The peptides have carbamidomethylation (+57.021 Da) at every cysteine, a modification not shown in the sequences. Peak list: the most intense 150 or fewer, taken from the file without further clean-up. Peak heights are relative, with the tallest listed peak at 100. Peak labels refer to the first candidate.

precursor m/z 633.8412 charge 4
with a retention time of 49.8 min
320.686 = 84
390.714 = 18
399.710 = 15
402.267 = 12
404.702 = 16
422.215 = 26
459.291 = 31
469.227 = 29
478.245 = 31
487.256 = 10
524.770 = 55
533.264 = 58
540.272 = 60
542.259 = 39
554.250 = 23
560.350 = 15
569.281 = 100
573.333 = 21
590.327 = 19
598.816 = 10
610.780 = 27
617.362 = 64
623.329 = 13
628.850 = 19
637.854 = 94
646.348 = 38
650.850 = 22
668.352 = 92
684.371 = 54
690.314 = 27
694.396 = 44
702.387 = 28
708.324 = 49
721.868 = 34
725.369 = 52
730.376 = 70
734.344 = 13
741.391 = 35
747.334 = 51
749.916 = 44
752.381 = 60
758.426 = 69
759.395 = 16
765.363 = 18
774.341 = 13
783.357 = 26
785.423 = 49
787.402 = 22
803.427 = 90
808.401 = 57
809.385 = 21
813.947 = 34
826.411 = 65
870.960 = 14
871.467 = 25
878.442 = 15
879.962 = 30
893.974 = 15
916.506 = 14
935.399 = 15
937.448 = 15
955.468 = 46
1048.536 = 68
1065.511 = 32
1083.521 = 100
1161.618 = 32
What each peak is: nothing assigned
Best match: no reliable match

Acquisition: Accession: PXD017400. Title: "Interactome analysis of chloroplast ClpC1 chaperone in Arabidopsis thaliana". The specimen is from Arabidopsis thaliana. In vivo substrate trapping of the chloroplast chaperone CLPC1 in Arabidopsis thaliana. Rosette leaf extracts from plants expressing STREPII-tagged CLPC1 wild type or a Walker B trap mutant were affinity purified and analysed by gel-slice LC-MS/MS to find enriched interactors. Conditions of this sample: material: rosette leaf, StrepTactin affinity eluate. Enzyme used for proteolysis: trypsin. Mass spectrometer used: Q Exactive.